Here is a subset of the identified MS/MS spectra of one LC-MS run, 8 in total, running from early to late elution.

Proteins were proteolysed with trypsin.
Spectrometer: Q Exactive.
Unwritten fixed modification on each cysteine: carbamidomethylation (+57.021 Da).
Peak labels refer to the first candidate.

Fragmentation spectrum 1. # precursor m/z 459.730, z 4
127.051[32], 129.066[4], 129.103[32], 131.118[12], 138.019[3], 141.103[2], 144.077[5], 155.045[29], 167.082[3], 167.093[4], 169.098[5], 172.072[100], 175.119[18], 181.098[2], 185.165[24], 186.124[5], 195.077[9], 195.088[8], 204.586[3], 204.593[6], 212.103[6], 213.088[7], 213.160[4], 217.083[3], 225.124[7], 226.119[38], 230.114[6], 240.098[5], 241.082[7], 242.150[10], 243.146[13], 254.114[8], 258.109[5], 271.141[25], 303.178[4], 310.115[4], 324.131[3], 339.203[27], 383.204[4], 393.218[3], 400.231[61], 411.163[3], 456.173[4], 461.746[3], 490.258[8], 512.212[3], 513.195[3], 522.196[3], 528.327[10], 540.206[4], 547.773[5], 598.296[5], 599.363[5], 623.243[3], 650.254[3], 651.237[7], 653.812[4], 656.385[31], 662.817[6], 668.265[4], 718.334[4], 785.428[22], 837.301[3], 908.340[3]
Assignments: 175.119 -> y1, 303.178 -> y2, 400.231 -> y3, 528.327 -> y4, 599.363 -> y5, 656.385 -> y6, 785.428 -> y7, 393.218 -> y7(2+), 461.746 -> y8(2+), 490.258 -> y9(2+), 547.773 -> y10(2+), 598.296 -> y11(2+), 662.817 -> y12(2+), 172.072 -> b2, 271.141 -> b3, 383.204 -> y3-NH3, 653.812 -> y12-H2O(2+), 718.334 -> y13-NH3(2+), 155.045 -> b2-NH3, 254.114 -> b3-NH3, 144.077 -> a2, 243.146 -> a3, 129.066 -> internal GA, 167.093 -> internal GH-CO, 185.165 -> internal VI-CO, 195.088 -> internal GH, 213.160 -> internal VI, 217.083 -> internal TD, 226.119 -> internal PQ, 230.114 -> internal QE-CO, 240.098 -> internal QE-H2O, 242.150 -> internal IQ, 258.109 -> internal QE, 310.115 -> internal DGH, 324.131 -> internal GHE, 411.163 -> internal TDGH
Candidate peptides:
1. GNVIQETDGHEGAKPQR: 99%
Calculated monoisotopic mass: 1834.8922 Da
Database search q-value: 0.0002
Order not shown by the fragments: G1-N2, I4-Q5

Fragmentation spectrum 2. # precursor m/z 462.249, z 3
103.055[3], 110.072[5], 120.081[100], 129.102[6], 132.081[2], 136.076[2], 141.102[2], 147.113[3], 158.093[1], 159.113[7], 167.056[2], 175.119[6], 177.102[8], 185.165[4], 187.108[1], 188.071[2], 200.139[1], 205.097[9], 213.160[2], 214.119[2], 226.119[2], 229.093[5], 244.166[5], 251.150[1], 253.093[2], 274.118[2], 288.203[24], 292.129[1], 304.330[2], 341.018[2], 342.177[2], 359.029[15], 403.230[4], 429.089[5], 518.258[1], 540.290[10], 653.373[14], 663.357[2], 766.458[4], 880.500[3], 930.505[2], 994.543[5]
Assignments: 175.119 -> y1, 288.203 -> y2, 403.230 -> y3, 540.290 -> y4, 653.373 -> y5, 766.458 -> y6, 880.500 -> y7, 994.543 -> y8, 205.097 -> b2, 292.129 -> b3, 158.093 -> y1-NH3, 274.118 -> b3-H2O, 177.102 -> a2, 159.113 -> internal SV-CO, 187.108 -> internal SV, 214.119 -> internal VN, 229.093 -> internal NN, 251.150 -> internal IH, 253.093 -> internal HD, 342.177 -> internal NNI, 110.072 -> immonium H, 120.081 -> immonium F
Candidate peptides:
1. FGSVNNIIHDLR: 99%
Calculated monoisotopic mass: 1383.7259 Da
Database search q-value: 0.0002
Order not shown by the fragments: F1-G2

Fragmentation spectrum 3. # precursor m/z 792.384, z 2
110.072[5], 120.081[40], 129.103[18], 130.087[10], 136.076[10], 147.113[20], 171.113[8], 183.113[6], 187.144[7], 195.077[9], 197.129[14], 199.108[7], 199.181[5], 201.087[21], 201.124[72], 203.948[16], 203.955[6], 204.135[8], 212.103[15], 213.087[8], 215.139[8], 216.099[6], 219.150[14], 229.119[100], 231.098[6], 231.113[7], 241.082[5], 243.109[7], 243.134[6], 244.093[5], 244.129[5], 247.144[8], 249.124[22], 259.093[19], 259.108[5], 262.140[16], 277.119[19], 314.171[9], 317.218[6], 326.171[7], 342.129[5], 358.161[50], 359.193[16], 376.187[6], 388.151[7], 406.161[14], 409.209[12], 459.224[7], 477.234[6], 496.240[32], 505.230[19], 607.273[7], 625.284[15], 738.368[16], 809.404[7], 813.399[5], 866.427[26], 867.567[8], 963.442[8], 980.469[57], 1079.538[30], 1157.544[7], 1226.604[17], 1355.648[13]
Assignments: 147.113 -> y1, 262.140 -> y2, 409.209 -> y3, 496.240 -> y4, 625.284 -> y5, 738.368 -> y6, 809.404 -> y7, 866.427 -> y8, 980.469 -> y9, 1079.538 -> y10, 1226.604 -> y11, 1355.648 -> y12, 229.119 -> b2, 358.161 -> b3, 505.230 -> b4, 129.103 -> y1-H2O, 130.087 -> y1-NH3, 244.129 -> y2-H2O, 607.273 -> y5-H2O, 963.442 -> y9-NH3, 1157.544 -> b11-H2O, 201.124 -> a2, 477.234 -> a4, 215.139 -> internal LE-CO, 219.150 -> internal FV-CO, 231.098 -> internal EE-CO, 241.082 -> internal EE-H2O, 243.109 -> internal NGA, 243.134 -> internal LE, 247.144 -> internal FV, 249.124 -> internal EF-CO, 259.093 -> internal EE, 259.108 -> internal EF-H2O, 277.119 -> internal EF, 314.171 -> internal ALE, 376.187 -> internal EFV, 388.151 -> internal EEF-H2O, 406.161 -> internal EEF, 120.081 -> immonium F
Candidate peptides:
1. VEEFVNGALESFDK: 99%
Calculated monoisotopic mass: 1582.7515 Da
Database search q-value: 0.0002
Order not shown by the fragments: V1-E2

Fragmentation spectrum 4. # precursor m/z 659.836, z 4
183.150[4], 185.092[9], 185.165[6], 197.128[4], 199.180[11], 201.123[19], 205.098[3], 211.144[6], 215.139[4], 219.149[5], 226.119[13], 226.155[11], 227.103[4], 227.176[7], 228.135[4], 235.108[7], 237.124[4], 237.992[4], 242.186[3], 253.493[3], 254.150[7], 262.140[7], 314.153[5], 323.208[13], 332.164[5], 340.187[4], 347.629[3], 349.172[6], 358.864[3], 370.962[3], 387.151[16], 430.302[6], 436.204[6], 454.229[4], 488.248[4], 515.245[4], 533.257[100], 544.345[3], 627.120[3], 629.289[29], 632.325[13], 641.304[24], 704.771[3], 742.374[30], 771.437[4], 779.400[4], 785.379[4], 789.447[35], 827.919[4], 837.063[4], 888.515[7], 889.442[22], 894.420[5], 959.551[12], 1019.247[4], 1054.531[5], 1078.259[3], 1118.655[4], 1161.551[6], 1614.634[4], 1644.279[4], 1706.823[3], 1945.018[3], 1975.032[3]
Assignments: 262.140 -> y2, 349.172 -> y3, 436.204 -> y4, 533.257 -> y5, 632.325 -> y6, 779.400 -> y7, 894.420 -> y8, 629.289 -> b5, 742.374 -> b6, 889.442 -> b7, 1161.551 -> b10, 515.245 -> y5-H2O, 185.092 -> internal PS, 197.128 -> internal PV, 201.123 -> internal LS, 226.155 -> internal KP, 254.150 -> internal PVG, 387.151 -> internal PSSD
Candidate peptides:
1. ERLDDLFTGNKPVGLSDFVPSSDK: 90%
Calculated monoisotopic mass: 2635.3130 Da
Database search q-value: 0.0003
Order not shown by the fragments: E1-D5, T8-N10, K11-S16, D23-K24

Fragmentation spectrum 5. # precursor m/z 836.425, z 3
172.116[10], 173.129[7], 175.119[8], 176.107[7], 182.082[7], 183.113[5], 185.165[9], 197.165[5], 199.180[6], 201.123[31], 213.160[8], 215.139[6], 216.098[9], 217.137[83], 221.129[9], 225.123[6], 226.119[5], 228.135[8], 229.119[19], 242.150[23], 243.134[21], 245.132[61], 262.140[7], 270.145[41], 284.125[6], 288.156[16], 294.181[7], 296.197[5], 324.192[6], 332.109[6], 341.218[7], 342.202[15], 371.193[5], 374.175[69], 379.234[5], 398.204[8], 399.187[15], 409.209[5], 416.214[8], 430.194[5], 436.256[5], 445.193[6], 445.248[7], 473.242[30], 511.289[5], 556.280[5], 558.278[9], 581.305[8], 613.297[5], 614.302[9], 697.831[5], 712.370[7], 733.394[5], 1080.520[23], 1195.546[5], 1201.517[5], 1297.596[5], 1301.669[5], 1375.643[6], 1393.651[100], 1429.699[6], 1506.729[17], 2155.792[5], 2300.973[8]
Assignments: 175.119 -> y1, 581.305 -> y5, 1080.520 -> y9, 1195.546 -> y10, 1393.651 -> y12, 1506.729 -> y13, 245.132 -> b2, 374.175 -> b3, 473.242 -> b4, 1375.643 -> y12-H2O, 217.137 -> a2, 445.248 -> a4, 173.129 -> internal TV-CO, 183.113 -> internal TV-H2O, 185.165 -> internal VL-CO, 201.123 -> internal TV, 213.160 -> internal VL, 215.139 -> internal IE-CO, 216.098 -> internal QS, 225.123 -> internal IE-H2O, 229.119 -> internal EV, 242.150 -> internal LQ, 243.134 -> internal IE, 270.145 -> internal STV-H2O, 288.156 -> internal STV, 324.192 -> internal IEV-H2O, 341.218 -> internal VLQ, 342.202 -> internal IEV, 416.214 -> internal QSTV
Candidate peptides:
1. MIEVLQSTVIPTDTFNHGFTTR: 90%
Calculated monoisotopic mass: 2506.2526 Da
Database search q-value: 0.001
Order not shown by the fragments: M1-I2, L5-V9, P11-T12, T14-H17, G18-T21
Likely interfering peptide: KLESDTAVIVGFFDK, 2+, precursor 834.95. Ions: 262.140 -> y2, 409.209 -> y3, 556.280 -> y4, 613.297 -> y5, 712.370 -> y6

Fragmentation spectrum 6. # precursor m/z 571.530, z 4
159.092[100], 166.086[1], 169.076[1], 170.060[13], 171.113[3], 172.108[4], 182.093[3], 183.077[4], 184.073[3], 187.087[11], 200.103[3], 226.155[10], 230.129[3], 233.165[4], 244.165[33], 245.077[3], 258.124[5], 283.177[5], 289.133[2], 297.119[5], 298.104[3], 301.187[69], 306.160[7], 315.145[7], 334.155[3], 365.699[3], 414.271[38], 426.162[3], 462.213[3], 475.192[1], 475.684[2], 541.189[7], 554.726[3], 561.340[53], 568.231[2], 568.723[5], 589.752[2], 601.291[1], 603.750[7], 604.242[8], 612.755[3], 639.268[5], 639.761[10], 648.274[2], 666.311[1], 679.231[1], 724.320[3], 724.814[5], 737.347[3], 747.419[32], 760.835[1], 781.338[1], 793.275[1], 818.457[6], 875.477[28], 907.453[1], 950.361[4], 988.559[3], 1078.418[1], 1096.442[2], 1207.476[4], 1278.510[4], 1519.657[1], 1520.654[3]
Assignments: 244.165 -> y2, 301.187 -> y3, 414.271 -> y4, 561.340 -> y5, 747.419 -> y6, 818.457 -> y7, 875.477 -> y8, 988.559 -> y9, 200.103 -> b2, 612.755 -> b10(2+), 648.274 -> b11(2+), 226.155 -> y2-H2O, 283.177 -> y3-H2O, 365.699 -> y6-NH3(2+), 182.093 -> b2-H2O, 183.077 -> b2-NH3, 297.119 -> b3-H2O, 298.104 -> b3-NH3, 426.162 -> b4-H2O, 541.189 -> b5-H2O, 679.231 -> b6-NH3, 793.275 -> b7-H2O, 950.361 -> b8-NH3, 475.192 -> b8-H2O(2+), 475.684 -> b8-NH3(2+), 568.231 -> b9-H2O(2+), 568.723 -> b9-NH3(2+), 1207.476 -> b10-NH3, 603.750 -> b10-H2O(2+), 604.242 -> b10-NH3(2+), 1278.510 -> b11-NH3, 639.268 -> b11-H2O(2+), 639.761 -> b11-NH3(2+), 724.320 -> b13-H2O(2+), 724.814 -> b13-NH3(2+), 1519.657 -> b14-NH3, 172.108 -> a2, 171.113 -> internal LG, 230.129 -> internal WA-CO, 245.077 -> internal DE, 258.124 -> internal WA, 306.160 -> internal WF-CO, 315.145 -> internal GAW, 334.155 -> internal WF, 462.213 -> internal GAWF, 159.092 -> immonium W
Candidate peptides:
1. QADEDHDRWAALGAWFLGPK: 99%
Calculated monoisotopic mass: 2282.0869 Da
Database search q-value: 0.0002
Order not shown by the fragments: Q1-A2, D3-A10, P19-K20

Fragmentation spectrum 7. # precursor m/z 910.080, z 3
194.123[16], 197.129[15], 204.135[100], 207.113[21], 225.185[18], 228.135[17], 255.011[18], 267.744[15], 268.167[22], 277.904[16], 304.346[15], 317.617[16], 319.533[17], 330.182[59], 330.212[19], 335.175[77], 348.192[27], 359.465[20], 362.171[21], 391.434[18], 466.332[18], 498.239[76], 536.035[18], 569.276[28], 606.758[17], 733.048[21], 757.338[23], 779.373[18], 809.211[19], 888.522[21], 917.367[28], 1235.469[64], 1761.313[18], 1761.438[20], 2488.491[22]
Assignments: 204.135 -> y2, 335.175 -> y3, 498.239 -> y4, 569.276 -> y5, 757.338 -> y7, 917.367 -> y8, 1235.469 -> y11, 348.192 -> b3, 330.182 -> b3-H2O, 362.171 -> internal FVD
Candidate peptides:
1. LSFVDFATGSLGQGLSCACGMAYMGK: 90%
Calculated monoisotopic mass: 2727.2165 Da
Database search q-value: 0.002
Order not shown by the fragments: L1-F3, V4-L15, S16-A18, G20-M21, G25-K26

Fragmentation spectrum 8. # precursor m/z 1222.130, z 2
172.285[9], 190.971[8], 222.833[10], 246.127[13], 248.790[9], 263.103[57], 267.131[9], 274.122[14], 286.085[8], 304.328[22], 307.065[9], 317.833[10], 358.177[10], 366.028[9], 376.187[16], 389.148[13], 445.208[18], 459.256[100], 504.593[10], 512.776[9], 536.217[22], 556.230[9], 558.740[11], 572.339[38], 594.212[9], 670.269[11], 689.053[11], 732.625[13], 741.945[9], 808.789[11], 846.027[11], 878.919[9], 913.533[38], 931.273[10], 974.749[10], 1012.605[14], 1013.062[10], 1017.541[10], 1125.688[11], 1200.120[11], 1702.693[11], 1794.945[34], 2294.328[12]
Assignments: 459.256 -> y4, 572.339 -> y5, 913.533 -> y8, 1012.605 -> y9, 1125.688 -> y10, 1794.945 -> y16, 263.103 -> b2, 376.187 -> b3, 536.217 -> b4, 358.177 -> b3-H2O, 246.127 -> internal IC-CO, 274.122 -> internal IC, 670.269 -> internal PDDDNL
Candidate peptides:
1. DFICLPDDDNLLVILDIPSQK: 90%
Calculated monoisotopic mass: 2442.2352 Da
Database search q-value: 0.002
Order not shown by the fragments: D1-F2, P6-L11, I14-D16, P18-K21